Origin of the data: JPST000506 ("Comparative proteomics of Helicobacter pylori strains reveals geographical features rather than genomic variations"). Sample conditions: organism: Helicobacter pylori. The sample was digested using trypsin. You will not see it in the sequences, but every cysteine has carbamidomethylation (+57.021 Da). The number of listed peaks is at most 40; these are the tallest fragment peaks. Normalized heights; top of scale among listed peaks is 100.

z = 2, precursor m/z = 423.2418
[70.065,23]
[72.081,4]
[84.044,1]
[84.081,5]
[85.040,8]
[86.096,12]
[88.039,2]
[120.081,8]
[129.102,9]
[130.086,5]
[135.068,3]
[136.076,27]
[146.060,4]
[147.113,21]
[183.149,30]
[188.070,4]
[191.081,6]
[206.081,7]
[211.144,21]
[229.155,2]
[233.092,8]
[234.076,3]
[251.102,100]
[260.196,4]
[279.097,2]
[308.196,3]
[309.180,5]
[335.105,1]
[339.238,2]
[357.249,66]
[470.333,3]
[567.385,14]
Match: DYPIPLK
Probability correct: 70%
Next best: DYPIPIK (prob. 30%)
Leucine and isoleucine cannot be told apart here.
Precursor neutral mass: 844.469 Da
Peak annotations (top candidate):
ion	m/z
immonium P	70.07
immonium K-NH3	84.08
immonium L/I	86.10
a1	88.04
y1-H2O	129.10
y1-NH3	130.09
immonium Y	136.08
y1	147.11
internal PI-CO	183.15
internal PI	211.14
a2	251.10
y2	260.20
b2	279.10
internal PIP	308.20
y3-H2O	339.24
y3	357.25
y4	470.33
y5	567.39